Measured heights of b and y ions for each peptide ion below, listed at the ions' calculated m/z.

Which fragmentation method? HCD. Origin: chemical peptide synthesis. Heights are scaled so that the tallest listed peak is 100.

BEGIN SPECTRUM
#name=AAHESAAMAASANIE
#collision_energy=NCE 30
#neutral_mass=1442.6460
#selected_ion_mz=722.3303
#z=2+
1183.516  54% (b_13), 998.436  20% (b_11), 911.404  82% (b_10),
840.367  100% (b_9), 769.330  68% (b_8), 648.804  43% (b_14^2+),
638.289  57% (b_7), 592.262  16% (b_13^2+), 567.252  18% (b_6),
499.722  23% (b_11^2+), 456.206  35% (b_10^2+), 420.687  61% (b_9^2+),
409.183  14% (b_4), 375.187  12% (y_3), 261.145  45% (y_2),
148.060  28% (y_1)
END SPECTRUM

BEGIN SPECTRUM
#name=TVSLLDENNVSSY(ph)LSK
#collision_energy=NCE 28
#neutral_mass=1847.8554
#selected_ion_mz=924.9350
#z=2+
1648.747  16% (y_14), 1448.630  53% (y_12), 1335.546  100% (y_11),
1220.520  31% (y_10), 1091.477  48% (y_9), 977.434  10% (y_8),
863.391  9% (y_7), 824.877  10% (y_14^2+), 764.323  94% (y_6),
677.291  33% (y_5), 514.324  10% (b_5), 401.239  15% (b_4),
347.229  14% (y_3), 288.155  34% (b_3), 234.145  25% (y_2),
201.123  81% (b_2), 147.113  14% (y_1)
END SPECTRUM

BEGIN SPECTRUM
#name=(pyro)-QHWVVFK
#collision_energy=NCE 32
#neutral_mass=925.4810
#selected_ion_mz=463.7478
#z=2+
678.397  19% (y_5), 633.314  13% (b_5), 534.246  40% (b_4),
492.318  13% (y_4), 435.178  53% (b_3), 408.232  3% (y_6^2+),
393.250  18% (y_3), 294.181  46% (y_2), 249.098  68% (b_2),
147.113  100% (y_1)
END SPECTRUM

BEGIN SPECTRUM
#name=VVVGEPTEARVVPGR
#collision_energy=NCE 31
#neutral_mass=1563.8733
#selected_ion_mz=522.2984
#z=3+
733.410  7% (y_14^2+), 683.875  100% (y_13^2+), 634.341  48% (y_12^2+),
605.831  4% (y_11^2+), 541.309  26% (y_10^2+), 377.738  4% (y_7^2+),
329.193  2% (y_3), 199.144  17% (b_2)
END SPECTRUM

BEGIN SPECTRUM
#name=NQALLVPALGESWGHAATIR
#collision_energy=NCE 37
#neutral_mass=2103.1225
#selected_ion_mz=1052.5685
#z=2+
1677.907  8% (y_16), 1564.823  12% (y_15), 1465.755  100% (y_14),
1368.702  4% (y_13), 1297.665  4% (y_12), 1184.581  11% (y_11),
1127.559  2% (y_10), 998.517  9% (y_9), 911.485  4% (y_8),
733.381  3% (y_14^2+), 725.405  4% (y_7), 668.384  4% (y_6),
639.382  3% (b_6), 540.314  9% (b_5), 531.325  4% (y_5),
460.288  2% (y_4), 427.230  33% (b_4), 314.146  55% (b_3),
243.109  42% (b_2), 175.119  8% (y_1)
END SPECTRUM

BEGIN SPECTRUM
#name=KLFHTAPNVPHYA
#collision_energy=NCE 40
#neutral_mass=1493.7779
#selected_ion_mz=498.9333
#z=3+
1008.562  5% (b_9), 909.494  9% (b_8), 868.431  2% (y_8),
797.394  13% (y_7), 700.341  7% (y_6), 698.398  12% (b_6),
627.361  3% (b_5), 586.298  8% (y_5), 526.314  35% (b_4),
504.785  6% (b_9^2+), 487.230  100% (y_4), 455.251  15% (b_8^2+),
399.201  12% (y_7^2+), 398.229  13% (b_7^2+), 390.177  50% (y_3),
389.255  7% (b_3), 349.703  4% (b_6^2+), 314.184  16% (b_5^2+),
263.660  32% (b_4^2+), 253.118  32% (y_2), 242.186  2% (b_2)
END SPECTRUM

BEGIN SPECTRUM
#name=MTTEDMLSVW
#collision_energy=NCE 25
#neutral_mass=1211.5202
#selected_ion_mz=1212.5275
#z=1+
1008.438  47% (b_9), 980.439  11% (y_8), 909.369  64% (b_8),
822.337  100% (b_7), 709.253  84% (b_6), 635.322  11% (y_5),
578.213  84% (b_5), 504.282  9% (y_4), 463.186  12% (b_4),
304.166  8% (y_2), 233.095  4% (b_2), 205.097  7% (y_1)
END SPECTRUM

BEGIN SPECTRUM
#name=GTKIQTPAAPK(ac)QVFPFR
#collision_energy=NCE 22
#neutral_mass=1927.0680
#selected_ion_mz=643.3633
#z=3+
1135.647  1% (b_11), 1131.631  2% (y_9), 1060.594  20% (y_8),
868.489  34% (b_9), 797.452  6% (b_8), 793.436  9% (y_6),
755.425  4% (b_14^2+), 700.888  4% (y_12^2+), 681.891  7% (b_13^2+),
665.377  7% (y_5), 650.364  11% (y_11^2+), 632.356  6% (b_12^2+),
629.362  6% (b_6), 568.327  3% (b_11^2+), 566.309  18% (y_4),
530.801  100% (y_8^2+), 528.314  2% (b_5), 434.748  7% (b_9^2+),
419.240  8% (y_3), 399.229  2% (b_8^2+)
END SPECTRUM

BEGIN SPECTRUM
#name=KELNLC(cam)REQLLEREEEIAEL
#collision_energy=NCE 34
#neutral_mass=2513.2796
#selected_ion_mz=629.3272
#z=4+
1129.078  8% (y_18^2+), 1127.578  14% (b_18^2+), 1092.060  18% (b_17^2+),
1035.518  51% (b_16^2+), 970.997  3% (b_15^2+), 914.488  1% (b_7),
906.475  1% (b_14^2+), 796.069  3% (y_19^3+), 795.069  9% (b_19^3+),
763.903  2% (b_12^2+), 758.387  3% (b_6), 753.055  8% (y_18^3+),
752.055  31% (b_18^3+), 728.376  42% (b_17^3+), 699.382  3% (b_11^2+),
690.681  88% (b_16^3+), 647.667  7% (b_15^3+), 642.840  4% (b_10^2+),
598.356  2% (b_5), 586.298  5% (b_9^2+), 522.269  3% (b_8^2+),
485.272  2% (b_4), 457.747  2% (b_7^2+), 371.229  5% (b_3),
332.182  2% (y_3), 261.145  7% (y_2), 258.145  5% (b_2),
132.102  100% (y_1)
END SPECTRUM

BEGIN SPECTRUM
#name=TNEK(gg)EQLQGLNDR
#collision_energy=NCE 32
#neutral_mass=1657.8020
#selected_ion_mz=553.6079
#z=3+
1072.538  6% (y_9), 957.464  4% (b_7), 943.496  6% (y_8),
844.380  10% (b_6), 815.437  19% (y_7), 716.321  5% (b_5),
702.353  53% (y_6), 685.339  29% (b_11^2+), 657.842  3% (y_10^2+),
574.294  100% (y_5), 517.273  9% (y_4), 422.693  2% (b_6^2+),
404.189  19% (y_3), 358.664  3% (b_5^2+), 351.680  2% (y_6^2+),
345.140  6% (b_3), 290.146  4% (y_2), 216.098  17% (b_2),
175.119  13% (y_1)
END SPECTRUM

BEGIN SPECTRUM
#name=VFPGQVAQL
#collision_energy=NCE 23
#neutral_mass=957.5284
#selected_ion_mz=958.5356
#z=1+
859.467  3% (y_8), 827.441  16% (b_8), 712.399  100% (y_7),
699.382  15% (b_7), 628.345  16% (b_6), 558.325  1% (y_5),
529.277  5% (b_5)
END SPECTRUM

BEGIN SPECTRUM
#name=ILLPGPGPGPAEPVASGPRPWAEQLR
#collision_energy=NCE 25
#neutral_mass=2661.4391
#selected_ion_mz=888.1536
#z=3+
1162.101  100% (y_23^2+), 1113.574  14% (y_22^2+), 1085.064  29% (y_21^2+),
1008.026  29% (y_19^2+), 882.494  29% (b_19^2+), 340.259  29% (b_3),
227.175  86% (b_2)
END SPECTRUM